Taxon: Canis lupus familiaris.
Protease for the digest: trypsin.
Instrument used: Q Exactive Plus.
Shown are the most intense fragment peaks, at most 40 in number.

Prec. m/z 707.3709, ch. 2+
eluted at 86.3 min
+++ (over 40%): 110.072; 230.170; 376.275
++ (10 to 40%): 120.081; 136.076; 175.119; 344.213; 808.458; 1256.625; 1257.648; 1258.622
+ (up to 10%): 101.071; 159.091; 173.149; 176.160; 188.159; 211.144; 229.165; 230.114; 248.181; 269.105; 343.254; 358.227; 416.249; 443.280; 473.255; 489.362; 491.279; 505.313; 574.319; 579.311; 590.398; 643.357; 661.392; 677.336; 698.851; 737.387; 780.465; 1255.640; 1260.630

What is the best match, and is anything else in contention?
(+229.16)-NFLGFHMYR
Posterior probability: 0.99
Other contenders: -

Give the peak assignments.
whole tag	230.170
immonium H	110.072
immonium F	120.081
y(1)	175.119
immonium Y	136.076
b(1)	344.213
b(5)	808.458
b(4)	661.392
b(6)++	473.255
a(5)	780.465
b(2)	491.279
p-NH3++	698.851

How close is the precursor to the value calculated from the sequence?
The error is +3.3 ppm, given a calculated m/z of 707.3686.

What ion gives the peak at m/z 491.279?
m/z 491.279 = b(2); the first 2 residues (NF), charge 1+.